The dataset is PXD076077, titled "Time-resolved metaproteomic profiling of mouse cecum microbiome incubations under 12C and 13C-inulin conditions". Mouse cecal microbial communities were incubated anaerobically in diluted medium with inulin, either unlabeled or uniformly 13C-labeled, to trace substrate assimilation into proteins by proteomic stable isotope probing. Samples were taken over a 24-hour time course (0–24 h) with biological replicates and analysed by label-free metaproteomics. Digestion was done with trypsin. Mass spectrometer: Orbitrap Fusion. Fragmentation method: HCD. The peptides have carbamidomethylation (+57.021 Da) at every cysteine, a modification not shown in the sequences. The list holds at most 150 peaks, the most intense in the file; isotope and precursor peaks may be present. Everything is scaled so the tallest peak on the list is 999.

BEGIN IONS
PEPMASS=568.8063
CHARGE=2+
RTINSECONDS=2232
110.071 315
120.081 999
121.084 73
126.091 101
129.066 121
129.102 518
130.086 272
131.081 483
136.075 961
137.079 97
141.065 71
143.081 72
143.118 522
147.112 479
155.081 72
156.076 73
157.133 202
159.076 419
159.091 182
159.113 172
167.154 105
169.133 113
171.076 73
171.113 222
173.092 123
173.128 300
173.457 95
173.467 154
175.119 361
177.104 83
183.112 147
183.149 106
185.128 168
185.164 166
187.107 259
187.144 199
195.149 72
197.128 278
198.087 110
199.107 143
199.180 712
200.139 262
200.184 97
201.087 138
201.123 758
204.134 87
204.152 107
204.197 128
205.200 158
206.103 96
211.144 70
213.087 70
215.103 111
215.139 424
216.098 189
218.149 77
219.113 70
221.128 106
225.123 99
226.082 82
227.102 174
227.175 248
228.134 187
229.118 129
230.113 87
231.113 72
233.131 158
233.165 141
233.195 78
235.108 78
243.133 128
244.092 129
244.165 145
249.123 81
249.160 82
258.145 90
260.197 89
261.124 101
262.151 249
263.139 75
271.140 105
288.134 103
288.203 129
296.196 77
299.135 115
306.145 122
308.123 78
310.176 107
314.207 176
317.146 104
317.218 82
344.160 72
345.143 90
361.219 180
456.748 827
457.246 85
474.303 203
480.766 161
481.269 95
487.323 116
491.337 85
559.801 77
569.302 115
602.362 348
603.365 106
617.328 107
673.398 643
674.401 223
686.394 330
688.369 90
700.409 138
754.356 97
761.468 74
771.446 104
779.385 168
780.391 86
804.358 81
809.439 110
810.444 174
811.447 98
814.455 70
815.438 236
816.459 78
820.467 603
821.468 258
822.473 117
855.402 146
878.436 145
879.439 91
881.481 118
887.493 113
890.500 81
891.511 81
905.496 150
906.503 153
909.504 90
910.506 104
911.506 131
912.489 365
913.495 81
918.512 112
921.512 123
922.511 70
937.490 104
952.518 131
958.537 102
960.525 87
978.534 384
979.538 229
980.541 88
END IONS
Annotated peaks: 120.081 immonium F; 121.084 immonium F iso1; 131.081 a2; 141.065 b2-H2O; 159.076 b2; 175.119 y1; 198.087 b3-H2O; 216.098 b3; 230.113 AGT internal; 262.151 y2; 288.134 GTF-H2O internal; 299.135 b4-H2O; 306.145 GTF internal; 317.146 b4; 361.219 y3; 474.303 y4; 480.766 y9-H2O(2+); 481.269 y9-H2O(2+) iso1; 559.801 prec-H2O(2+); 602.362 y5; 603.365 y5 iso1; 673.398 y6; 674.401 y6 iso1; 820.467 y7; 821.468 y7 iso1; 822.473 y7 iso2; 921.512 y8; 922.511 y8 iso1; 960.525 y9-H2O; 978.534 y9; 979.538 y9 iso1; 980.541 y9 iso2
Sequence: SAGTFAQLVSR - very high
Theoretical neutral mass: 1135.5986 Da; Bonds covered: 9 of 10; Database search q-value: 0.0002; Order taken from the database: S1-A2